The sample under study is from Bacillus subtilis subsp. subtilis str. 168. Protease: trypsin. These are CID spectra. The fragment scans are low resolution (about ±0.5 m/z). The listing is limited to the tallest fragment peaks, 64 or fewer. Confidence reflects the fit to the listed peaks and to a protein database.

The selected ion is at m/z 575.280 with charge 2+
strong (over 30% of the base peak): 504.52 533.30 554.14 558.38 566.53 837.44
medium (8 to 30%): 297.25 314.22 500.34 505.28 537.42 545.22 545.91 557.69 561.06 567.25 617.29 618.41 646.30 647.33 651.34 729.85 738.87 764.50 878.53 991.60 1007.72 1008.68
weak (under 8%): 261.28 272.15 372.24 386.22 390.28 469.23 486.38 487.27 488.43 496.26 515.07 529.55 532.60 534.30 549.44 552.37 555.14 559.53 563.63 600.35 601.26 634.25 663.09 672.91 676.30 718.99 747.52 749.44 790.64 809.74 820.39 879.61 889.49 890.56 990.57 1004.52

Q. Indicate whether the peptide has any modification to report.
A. Yes, it bears carbamylation on the N-terminus.

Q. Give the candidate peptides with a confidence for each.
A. (carb)-VENFINENK
Estimated confidence: probable

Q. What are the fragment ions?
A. 261.28 [y2], 272.15 [b2], 372.24 [y3-H2O], 386.22 [b3], 390.28 [y3], 486.38 [y4-H2O], 487.27 [y4-NH3], 504.52 [y4 or y8(2+)], 533.30 [b4], 534.30 [b4 iso1], 566.53 [parent-H2O(2+)], 600.35 [y5-NH3], 617.29 [y5], 646.30 [b5], 647.33 [b5 iso1], 747.52 [y6-NH3], 764.50 [y6], 878.53 [y7], 879.61 [y7 iso1], 889.49 [b7], 990.57 [y8-NH3], 1007.72 [y8]